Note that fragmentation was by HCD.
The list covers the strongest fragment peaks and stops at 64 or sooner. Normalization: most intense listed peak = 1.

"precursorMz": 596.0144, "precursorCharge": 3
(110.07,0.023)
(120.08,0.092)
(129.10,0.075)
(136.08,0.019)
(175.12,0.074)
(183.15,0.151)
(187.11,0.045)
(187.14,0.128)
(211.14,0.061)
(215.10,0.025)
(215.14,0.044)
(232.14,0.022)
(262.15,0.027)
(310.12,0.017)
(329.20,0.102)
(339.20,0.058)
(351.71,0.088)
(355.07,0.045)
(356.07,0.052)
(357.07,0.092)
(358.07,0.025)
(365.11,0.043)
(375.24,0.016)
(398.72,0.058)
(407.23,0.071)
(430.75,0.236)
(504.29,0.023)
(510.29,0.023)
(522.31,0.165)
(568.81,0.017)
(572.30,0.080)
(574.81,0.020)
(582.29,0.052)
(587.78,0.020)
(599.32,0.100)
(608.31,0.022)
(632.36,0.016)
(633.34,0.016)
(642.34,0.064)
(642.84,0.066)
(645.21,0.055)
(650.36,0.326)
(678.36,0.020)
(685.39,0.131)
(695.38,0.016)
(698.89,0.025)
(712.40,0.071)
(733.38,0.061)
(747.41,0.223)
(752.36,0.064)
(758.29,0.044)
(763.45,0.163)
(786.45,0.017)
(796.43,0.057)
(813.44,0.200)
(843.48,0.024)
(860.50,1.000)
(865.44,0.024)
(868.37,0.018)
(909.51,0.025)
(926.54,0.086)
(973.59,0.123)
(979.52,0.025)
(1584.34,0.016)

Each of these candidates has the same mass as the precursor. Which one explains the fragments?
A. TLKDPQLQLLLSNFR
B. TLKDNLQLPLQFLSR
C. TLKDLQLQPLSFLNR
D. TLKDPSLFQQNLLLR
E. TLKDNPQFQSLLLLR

Option B, TLKDNLQLPLQFLSR.

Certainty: 0.99
Explained peaks:
- y7, 860.50
- y5, 650.36
- y7^2, 430.75
- b7, 813.44
- y4, 522.31
- y6, 763.45
- int LP-28, 183.15
- b6, 685.39
- a2, 187.14
- y8, 973.59
- immonium F, 120.08
- b8, 926.54
- b5, 572.30
- y1, 175.12
- b7^2, 407.23
- int LP, 211.14
- b7-17^2, 398.72
- int QLP, 339.20
- b7-17, 796.43
- b2, 215.14
- y2, 262.15
- b8-17, 909.51
- y7-17, 843.48
- y13^2, 786.45
- y5-18, 632.36
- y3, 375.24
- y5-17, 633.34